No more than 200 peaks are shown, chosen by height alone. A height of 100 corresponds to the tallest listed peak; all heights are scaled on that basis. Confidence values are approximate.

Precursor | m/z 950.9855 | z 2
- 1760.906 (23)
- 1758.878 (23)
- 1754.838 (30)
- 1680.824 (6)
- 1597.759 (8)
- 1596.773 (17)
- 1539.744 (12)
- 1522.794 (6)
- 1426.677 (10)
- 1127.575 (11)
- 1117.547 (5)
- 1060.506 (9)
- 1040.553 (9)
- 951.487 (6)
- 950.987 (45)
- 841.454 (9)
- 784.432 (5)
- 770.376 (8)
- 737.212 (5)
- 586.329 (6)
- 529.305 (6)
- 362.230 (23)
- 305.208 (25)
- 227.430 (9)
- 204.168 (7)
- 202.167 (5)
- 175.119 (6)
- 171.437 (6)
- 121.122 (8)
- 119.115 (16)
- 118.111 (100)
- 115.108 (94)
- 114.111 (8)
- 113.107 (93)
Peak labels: 175.119 y1+ +R; 529.305 y5+; 586.329 y6+ +G; 784.432 y8+ +PT; 841.454 y9+ +G; 1040.553 y12+ +GAA; 1127.575 y13+ +S; 1426.677 y16+ +P(+15.99)GE; 1539.744 y17+ +P(+15.99); 770.376 y17++; 362.230 b1+ +(+304.21)-G; 1060.506 b9+; 1117.547 b10+ +G; 950.987 prec++; 113.107 reporter ion; 114.111 reporter ion; 115.108 reporter ion; 118.111 reporter ion; 119.115 reporter ion; 121.122 reporter ion; 951.487 prec++ isotope
Proposed peptides:
* (+304.21)-GP(+15.99)P(+15.99)GESGAAGPTGPIGSR, 75%
* another sequence or form, 25%
Measured neutral mass: 1899.956 Da

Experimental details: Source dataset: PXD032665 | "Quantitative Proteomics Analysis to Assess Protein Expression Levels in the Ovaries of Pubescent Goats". The origin of the sample is Capra hircus. Ovarian proteins extracted, trypsin digested, iTRAQ labelled and pooled; Easy-nLC 1200 C18 nano-LC (60 min gradient) coupled to Orbitrap Exploris 480, nano-ESI positive, data-dependent acquisition with HCD. The protein sample was treated with trypsin for digestion.